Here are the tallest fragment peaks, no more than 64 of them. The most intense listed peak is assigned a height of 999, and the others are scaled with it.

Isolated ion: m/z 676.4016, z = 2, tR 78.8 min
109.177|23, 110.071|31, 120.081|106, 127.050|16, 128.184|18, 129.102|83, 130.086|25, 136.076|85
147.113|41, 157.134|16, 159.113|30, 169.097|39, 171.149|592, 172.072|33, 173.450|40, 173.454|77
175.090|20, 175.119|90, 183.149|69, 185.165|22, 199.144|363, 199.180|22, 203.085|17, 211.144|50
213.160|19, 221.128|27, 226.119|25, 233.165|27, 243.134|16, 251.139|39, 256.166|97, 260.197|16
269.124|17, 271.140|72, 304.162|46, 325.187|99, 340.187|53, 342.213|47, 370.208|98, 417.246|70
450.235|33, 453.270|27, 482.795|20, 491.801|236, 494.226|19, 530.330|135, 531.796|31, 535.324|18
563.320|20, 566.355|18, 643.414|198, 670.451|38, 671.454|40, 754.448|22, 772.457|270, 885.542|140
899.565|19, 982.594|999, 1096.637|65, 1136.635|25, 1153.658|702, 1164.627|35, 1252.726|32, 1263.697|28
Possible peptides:
1. VVGNPLEILLER - 99%
Mods: none
Molecular formula: C61H106N16O18
Theoretical neutral mass: 1350.7871 Da
Error: +1.1 ppm
Explained intensity: 81%
Bond coverage: 11 of 11
Protein match: Methyl-accepting chemotaxis protein (SMUL_2050, A0AA86E052)
Interpreted peaks:
- a2, 171.15
- int GN, 172.07
- y1, 175.12
- int PL-CO, 183.15
- b2, 199.14
- int PL, 211.14
- int LE, 243.13
- b3, 256.17
- int GNP, 269.12
- int VGN, 271.14
- y2, 304.16
- int NPL, 325.19
- int PLE, 340.19
- a4, 342.21
- b4, 370.21
- y3, 417.25
- b5-NH3, 450.24
- int PLEI, 453.27
- y8-H2O(2+), 482.80
- y8(2+), 491.80
- y4, 530.33
- b6-NH3, 563.32
- int PLEIL, 566.36
- y5, 643.41
- y6-H2O, 754.45
- y6, 772.46
- y7, 885.54
- y8, 982.59
- y9, 1096.64
- y10-NH3, 1136.64
- y10, 1153.66
- y11, 1252.73

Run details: The study covers Sulfurospirillum multivorans and Sulfurospirillum cavolei NBRC 109482. The sample: material: cells; extract: crude extract, short SDS gel cleanup. The protease used was trypsin. Spectra from Orbitrap Fusion, fragmentation method HCD.